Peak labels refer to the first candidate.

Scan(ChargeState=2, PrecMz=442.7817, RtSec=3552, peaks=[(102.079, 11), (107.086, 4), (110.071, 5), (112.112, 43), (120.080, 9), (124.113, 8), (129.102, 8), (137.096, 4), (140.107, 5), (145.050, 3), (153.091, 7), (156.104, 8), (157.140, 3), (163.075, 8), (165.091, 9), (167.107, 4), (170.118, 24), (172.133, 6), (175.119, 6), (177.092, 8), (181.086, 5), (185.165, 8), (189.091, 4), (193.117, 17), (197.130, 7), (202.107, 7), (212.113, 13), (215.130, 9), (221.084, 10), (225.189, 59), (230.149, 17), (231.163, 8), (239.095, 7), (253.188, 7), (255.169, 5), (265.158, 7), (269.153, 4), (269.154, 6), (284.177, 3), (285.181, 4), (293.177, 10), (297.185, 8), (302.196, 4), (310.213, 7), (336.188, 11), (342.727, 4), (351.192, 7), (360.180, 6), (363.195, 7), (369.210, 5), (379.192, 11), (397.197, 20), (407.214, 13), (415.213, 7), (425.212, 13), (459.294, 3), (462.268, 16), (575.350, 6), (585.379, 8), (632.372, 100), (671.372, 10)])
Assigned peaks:
mz,ion
112.112,a1
140.107,b1
175.119,y1
253.188,b2
310.213,b3
363.195,y3
462.268,y4
575.350,y5
632.372,y6
Matches:
1. (+26.02)-LLGIVTSR [highly likely, 85%]
2. other [less likely, 15%]
Calculated monoisotopic mass: 883.5491 Da
Error: -0.3 ppm
Share of listed intensity explained: 30%
Measured neutral mass: 883.549 Da
Residues the ladder does not order: T6-S7

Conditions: The proteins were cleaved with trypsin.